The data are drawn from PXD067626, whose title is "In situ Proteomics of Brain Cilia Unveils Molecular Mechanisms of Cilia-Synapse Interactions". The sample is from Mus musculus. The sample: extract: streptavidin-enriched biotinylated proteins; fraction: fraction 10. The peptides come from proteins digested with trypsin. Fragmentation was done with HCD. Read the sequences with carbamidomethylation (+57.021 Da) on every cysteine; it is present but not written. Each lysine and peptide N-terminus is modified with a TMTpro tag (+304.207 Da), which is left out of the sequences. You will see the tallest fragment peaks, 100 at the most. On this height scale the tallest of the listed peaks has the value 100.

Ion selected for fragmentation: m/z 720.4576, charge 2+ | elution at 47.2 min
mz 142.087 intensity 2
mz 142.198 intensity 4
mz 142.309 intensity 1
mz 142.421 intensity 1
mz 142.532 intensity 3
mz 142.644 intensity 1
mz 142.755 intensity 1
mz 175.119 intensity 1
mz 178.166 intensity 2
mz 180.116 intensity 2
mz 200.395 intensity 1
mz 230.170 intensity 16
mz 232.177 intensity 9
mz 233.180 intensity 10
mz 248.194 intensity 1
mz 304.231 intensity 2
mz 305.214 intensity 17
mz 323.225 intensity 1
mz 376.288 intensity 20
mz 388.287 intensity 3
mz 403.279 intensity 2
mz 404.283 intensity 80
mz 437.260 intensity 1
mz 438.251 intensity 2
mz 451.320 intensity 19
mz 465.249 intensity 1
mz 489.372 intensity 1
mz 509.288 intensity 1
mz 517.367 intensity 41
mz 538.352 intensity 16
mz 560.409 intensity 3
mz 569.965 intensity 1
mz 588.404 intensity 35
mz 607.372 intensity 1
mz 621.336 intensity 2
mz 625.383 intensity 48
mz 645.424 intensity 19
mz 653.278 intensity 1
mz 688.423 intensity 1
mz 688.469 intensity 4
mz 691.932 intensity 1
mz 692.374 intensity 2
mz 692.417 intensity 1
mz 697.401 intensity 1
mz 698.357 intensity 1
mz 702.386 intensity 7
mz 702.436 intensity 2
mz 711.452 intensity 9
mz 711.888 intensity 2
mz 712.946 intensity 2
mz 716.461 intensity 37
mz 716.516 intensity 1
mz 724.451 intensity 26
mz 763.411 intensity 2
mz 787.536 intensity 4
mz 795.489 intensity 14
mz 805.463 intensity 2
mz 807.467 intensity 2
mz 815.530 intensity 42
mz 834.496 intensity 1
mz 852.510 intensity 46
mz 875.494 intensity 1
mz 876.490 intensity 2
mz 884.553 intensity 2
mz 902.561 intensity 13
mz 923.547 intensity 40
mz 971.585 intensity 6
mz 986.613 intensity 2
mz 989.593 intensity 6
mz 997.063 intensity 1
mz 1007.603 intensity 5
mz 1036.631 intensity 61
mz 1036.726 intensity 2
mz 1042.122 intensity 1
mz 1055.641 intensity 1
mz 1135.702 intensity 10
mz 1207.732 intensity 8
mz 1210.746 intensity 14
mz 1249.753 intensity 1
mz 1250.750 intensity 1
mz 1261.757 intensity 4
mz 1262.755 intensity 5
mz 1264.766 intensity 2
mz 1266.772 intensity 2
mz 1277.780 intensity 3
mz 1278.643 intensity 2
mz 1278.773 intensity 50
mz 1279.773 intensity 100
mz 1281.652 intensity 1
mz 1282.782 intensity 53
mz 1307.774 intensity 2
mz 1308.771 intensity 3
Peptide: VLAGAVSSK, 99%
Formula: C52[13C]14H116N12[15N]4O18
Monoisotopic mass: 1438.9005 Da
Source protein: Mitochondrial coenzyme A transporter SLC25A42 (Slc25a42, Q8R0Y8)
Protein positions: 19-27
Taxon: Mus musculus
Precursor neutral mass: 1438.901 Da
Labelled peaks:
cleaved tag: 305.214
a(1): 376.288
b(1): 404.283
y(1): 451.320
a(2): 489.372
b(2): 517.367
y(2): 538.352
a(3): 560.409
b(3): 588.404
y(3)-H2O: 607.372
y(3): 625.383
b(4): 645.424
a(5): 688.469
p-H2O^2+: 711.452
b(5): 716.461
y(4): 724.451
a(6): 787.536
y(5): 795.489
b(6): 815.530
y(6)-H2O: 834.496
y(6): 852.510
b(7)-H2O: 884.553
b(7): 902.561
y(7): 923.547
b(8)-H2O: 971.585
b(8): 989.593
y(8): 1036.631